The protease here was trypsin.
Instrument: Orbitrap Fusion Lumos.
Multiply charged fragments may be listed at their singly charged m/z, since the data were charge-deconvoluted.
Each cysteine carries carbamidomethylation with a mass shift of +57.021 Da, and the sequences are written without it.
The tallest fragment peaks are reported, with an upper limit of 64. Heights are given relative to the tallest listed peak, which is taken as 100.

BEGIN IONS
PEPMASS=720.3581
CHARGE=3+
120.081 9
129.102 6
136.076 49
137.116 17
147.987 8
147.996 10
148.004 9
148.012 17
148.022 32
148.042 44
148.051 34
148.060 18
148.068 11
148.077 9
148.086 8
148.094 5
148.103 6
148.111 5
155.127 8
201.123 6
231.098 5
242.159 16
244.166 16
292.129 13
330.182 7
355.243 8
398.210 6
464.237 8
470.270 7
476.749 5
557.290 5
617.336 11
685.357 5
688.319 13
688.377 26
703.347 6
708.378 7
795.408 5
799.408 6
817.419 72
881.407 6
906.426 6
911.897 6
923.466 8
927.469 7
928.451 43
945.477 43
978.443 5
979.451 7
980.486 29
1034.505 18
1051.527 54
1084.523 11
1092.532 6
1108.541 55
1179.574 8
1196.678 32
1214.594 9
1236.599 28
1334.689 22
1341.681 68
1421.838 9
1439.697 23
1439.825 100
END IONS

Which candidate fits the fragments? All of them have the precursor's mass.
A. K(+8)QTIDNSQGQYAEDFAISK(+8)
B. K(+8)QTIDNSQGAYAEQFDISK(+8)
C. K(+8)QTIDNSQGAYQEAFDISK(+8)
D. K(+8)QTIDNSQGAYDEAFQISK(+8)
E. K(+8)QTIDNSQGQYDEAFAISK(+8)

The peptide is K(+8)QTIDNSQGAYQEAFDISK(+8) (C). Matched b and y ion counts: 14 for A, 16 for B, 18 for C, 14 for D and 12 for E.

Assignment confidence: 99%
Interpreted peaks:
120.081  F immonium
136.076  Y immonium
137.116  y1-H2O
155.127  y1
201.123  int(IS)
242.159  y2
292.129  int(YQ)
355.243  y3
398.210  b7++
464.237  y8-H2O++
470.270  y4
617.336  y5
688.377  y6
708.378  b6
795.408  b7
799.408  y7-H2O
817.419  y7
923.466  b8
927.469  y8-H2O
928.451  y8-NH3
945.477  y8
980.486  b9
1034.505  b10-NH3
1051.527  b10
1108.541  y9
1179.574  y10
1214.594  b11
1236.599  y11